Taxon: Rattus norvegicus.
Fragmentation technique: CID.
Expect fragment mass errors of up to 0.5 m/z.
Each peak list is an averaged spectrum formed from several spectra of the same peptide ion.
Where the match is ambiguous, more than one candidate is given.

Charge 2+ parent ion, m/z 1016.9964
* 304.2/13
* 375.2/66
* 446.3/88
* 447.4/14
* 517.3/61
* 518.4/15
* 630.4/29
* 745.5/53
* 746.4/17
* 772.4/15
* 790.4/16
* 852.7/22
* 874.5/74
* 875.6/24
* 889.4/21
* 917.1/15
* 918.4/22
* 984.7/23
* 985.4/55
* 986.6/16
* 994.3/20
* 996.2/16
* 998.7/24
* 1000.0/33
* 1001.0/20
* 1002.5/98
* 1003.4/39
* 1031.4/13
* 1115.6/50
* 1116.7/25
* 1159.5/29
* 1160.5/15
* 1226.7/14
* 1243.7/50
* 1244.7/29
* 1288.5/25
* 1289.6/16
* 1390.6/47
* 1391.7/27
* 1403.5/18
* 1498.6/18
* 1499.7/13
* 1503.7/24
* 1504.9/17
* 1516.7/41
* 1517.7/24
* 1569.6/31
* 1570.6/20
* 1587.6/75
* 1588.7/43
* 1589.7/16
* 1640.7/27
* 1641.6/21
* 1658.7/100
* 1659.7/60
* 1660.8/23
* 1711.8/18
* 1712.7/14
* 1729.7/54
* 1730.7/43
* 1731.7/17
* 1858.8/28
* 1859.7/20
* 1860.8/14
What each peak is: y(2) +ER 304.2, y(3) +A 375.2, y(4) +A 446.3, y(5) +A 517.3, y(6) +L 630.4, y(7) +D 745.5, y(8) +E 874.5, y(9) +Q 1002.5, y(10) +L 1115.6, y(11) +Q 1243.7, y(12) +M[Oxidation] 1390.6, y(13) +L 1503.7, y(15)++ +AE 852.7, y(16)++ +E 917.1, b(7) 790.4, b(8) +Q 918.4, b(9) +L 1031.4, b(10) +Q 1159.5, b(11) +E 1288.5, b(12) +D 1403.5, b(13) +L 1516.7, b(14) +A 1587.6, b(15) +A 1658.7, b(16) +A 1729.7, b(17) +E 1858.8, y(11)-NH3 1226.7, b(7)-H2O 772.4, b(13)-H2O 1498.6, b(15)-H2O 1640.7, b(16)-H2O 1711.8, y(4) isotope 447.4, y(5) isotope 518.4, y(7) isotope 746.4, y(8) isotope 875.6, y(9) isotope 1003.4, y(10) isotope 1116.7, b(10) isotope 1160.5, y(11) isotope 1244.7, b(11) isotope 1289.6, y(12) isotope 1391.7, b(13) isotope 1517.7, b(14) isotope 1588.7, b(15)-H2O isotope 1641.6, b(15) isotope 1659.7, b(16)-H2O isotope 1712.7, b(16) isotope 1730.7, b(17) isotope 1859.7
Proposed sequence: SLEAELM[Oxidation]QLQEDLAAAER
Conf.: secure, 99%
Close rivals: none found
Modifications: oxidation on M7 | Formula: C84H141N23O33S | Calculated monoisotopic mass: 2031.9783 Da | Explained intensity: 81% | Cleavages seen: 15 of 17 | Protein match: Myosin-11 (Fragments) (Myh11, Q63862) | Position in protein: 1039-1056 | Protein's organism: Rattus norvegicus